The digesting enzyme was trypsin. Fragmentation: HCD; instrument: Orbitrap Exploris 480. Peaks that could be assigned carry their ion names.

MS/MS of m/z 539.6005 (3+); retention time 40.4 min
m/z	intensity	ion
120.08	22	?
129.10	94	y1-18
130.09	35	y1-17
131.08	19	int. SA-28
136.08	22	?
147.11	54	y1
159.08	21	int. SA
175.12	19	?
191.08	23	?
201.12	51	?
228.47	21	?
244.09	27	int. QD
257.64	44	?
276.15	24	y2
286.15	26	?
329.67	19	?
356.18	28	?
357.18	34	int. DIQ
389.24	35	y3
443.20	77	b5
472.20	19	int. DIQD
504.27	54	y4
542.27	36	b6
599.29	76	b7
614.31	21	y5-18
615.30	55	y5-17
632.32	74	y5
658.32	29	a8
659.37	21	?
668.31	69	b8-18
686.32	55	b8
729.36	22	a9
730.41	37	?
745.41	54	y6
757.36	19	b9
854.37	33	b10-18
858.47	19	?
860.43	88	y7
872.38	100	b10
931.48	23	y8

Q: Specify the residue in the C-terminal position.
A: Lysine, symbol K.

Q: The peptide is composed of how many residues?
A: The peptide has 16 residues.

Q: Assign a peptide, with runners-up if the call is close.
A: GGRGDVGSADIQDLEK - 0.99

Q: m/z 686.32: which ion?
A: m/z 686.32 = b8; the first 8 residues (GGRGDVGS), charge 1+.

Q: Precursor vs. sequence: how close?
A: Expected m/z 539.6007; deviation -0.3 ppm.